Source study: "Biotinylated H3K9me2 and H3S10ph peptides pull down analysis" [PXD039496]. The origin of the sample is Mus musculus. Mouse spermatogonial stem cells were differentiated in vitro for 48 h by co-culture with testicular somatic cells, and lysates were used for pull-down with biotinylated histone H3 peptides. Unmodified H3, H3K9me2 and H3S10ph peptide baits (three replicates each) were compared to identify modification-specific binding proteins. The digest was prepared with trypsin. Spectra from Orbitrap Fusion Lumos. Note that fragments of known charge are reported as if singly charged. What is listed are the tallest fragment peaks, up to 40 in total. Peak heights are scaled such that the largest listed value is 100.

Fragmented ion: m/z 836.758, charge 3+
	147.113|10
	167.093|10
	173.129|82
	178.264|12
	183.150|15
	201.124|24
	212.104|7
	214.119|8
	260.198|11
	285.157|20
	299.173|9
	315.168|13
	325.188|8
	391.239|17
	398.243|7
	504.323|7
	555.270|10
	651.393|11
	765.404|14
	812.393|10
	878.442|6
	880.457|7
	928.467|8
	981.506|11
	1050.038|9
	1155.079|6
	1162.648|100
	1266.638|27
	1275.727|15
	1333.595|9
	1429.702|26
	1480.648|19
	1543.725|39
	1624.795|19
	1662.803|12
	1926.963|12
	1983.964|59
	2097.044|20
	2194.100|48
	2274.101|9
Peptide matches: {"SINPLGGFVH(+57.02)YGEVTNDFIMLK": "high"}
Mods: carbamidomethylation on H10; Molecular formula: C115H174N28O33S; Theoretical neutral mass: 2507.2519 Da; Explained intensity: 54%; Bond coverage: 15 of 21
Peak labels:
y1: 147.11
y2: 260.20
y3: 391.24
y4: 504.32
y5: 651.39
y7: 880.46
y8: 981.51
y11: 1266.64
y12: 1429.70
y13^2: 812.39
y16: 1926.96
y17: 1983.96
y18: 2097.04
y19: 2194.10
b2: 201.12
b3: 315.17
a2: 173.13
internal NP: 212.10
internal INP: 325.19